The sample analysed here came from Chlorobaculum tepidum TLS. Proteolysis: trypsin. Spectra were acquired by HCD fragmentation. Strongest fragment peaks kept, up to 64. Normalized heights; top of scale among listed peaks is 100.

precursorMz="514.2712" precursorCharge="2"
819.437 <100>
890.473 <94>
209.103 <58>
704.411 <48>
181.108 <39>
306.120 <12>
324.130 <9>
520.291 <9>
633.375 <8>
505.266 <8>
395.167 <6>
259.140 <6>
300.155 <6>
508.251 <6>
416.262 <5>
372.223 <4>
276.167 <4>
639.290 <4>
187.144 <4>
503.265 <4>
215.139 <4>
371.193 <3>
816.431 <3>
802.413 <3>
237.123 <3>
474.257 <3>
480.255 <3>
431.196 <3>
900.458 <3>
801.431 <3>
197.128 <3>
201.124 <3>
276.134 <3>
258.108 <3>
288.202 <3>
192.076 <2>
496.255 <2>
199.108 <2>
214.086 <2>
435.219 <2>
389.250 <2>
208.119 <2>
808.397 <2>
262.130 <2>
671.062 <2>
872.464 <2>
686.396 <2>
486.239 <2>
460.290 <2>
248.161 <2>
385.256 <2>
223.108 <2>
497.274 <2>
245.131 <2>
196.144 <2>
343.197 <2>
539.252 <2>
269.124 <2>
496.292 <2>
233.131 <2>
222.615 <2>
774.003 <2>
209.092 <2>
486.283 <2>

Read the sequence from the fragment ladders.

The precursor, m/z 514.2712 with charge state 2+, has neutral mass 1026.528 Da.

y series, C-terminal end first, starting from the mass of water plus a proton (19.018):
y2 276.167: +257.149 = maybe E + K, or R + T; order not shown
y3 389.250: +113.083 = L/I
y4 520.291: +131.041 = M
y5 633.375: +113.084 = L/I
y6 704.411: +71.036 = A
y7 819.437: +115.026 = D
y8 890.473: +71.036 = A
From the last y ion to the whole peptide (MH+): 137.06 = H

With a proton (1.007) as the starting point, the b ladder from the N-terminus reads:
b2 209.103: +208.096 = maybe A + H; order not shown
b3 324.130: +115.027 = D
b4 395.167: +71.037 = A
b5 508.251: +113.084 = L/I
b6 639.290: +131.039 = M
Final b -> MH+ less water: 370.23 = an unassigned stretch

The steps fix HADALML(257.149 Da), where a mass stands for residues that they leave open. I and L are not distinguished.

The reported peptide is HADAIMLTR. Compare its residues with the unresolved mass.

TR accounts for the 257.149 gap (calc. 257.149).
Its calculated mass is 1026.528 Da, and the precursor gives 1026.528.

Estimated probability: 99%
Peak annotations:
a2+	181.108
int LT-CO	187.144
int LT-H2O	197.128
b2+	209.103
int LT	215.139
int IM	245.131
int ADA	258.108
y2-NH3+	259.140
y2+	276.167
int DAI	300.155
b3-H2O+	306.120
b3+	324.130
int ADAI	371.193
y3-NH3+	372.223
y3+	389.250
b4+	395.167
int DAIM	431.196
a5+	480.255
y4-NH3+	503.265
p-H2O++	505.266
b5+	508.251
y4+	520.291
y5+	633.375
b6+	639.290
y6-H2O+	686.396
y6+	704.411
y7-H2O+	801.431
y7-NH3+	802.413
y7+	819.437
y8-H2O+	872.464
y8+	890.473